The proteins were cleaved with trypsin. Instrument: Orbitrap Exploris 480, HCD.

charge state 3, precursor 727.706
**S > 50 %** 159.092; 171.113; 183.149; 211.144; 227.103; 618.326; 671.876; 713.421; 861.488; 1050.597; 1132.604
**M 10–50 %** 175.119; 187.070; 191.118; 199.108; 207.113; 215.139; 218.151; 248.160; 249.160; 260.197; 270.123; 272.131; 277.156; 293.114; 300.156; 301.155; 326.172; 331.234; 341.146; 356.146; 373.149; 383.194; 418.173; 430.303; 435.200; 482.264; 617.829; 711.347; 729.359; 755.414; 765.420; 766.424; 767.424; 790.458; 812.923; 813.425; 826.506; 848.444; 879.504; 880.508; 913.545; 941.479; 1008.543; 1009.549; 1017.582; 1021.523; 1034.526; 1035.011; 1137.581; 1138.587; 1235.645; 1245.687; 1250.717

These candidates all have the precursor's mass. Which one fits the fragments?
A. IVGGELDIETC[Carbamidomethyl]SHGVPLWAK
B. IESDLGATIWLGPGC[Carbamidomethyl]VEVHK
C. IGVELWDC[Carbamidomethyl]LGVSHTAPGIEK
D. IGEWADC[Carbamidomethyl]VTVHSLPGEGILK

Option D, IGEWADC[Carbamidomethyl]VTVHSLPGEGILK.

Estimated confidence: near certain, 99%
Ions assigned:
ion	m/z
imm W	159.092
b2+	171.113
y2+	260.197
b3+	300.156
int PGEG	341.146
int GEW	373.149
y4+	430.303
y7+	713.421
y14++	755.414
y15++	812.923
y15++ 13C	813.425
y8+	826.506
y16++	848.444
y9+	913.545
y17++	941.479
y19++	1034.526
y10+	1050.597
y12+	1250.717
Further peaks fit a co-eluting peptide: IPLDGVAMQTVLAK, 2+, precursor 728.42. Ions: b2+ 211.144, y2+ 218.151, y3+ 331.234, y8+ 861.488, y10+ 1017.582, y11+ 1132.604, y12+ 1245.687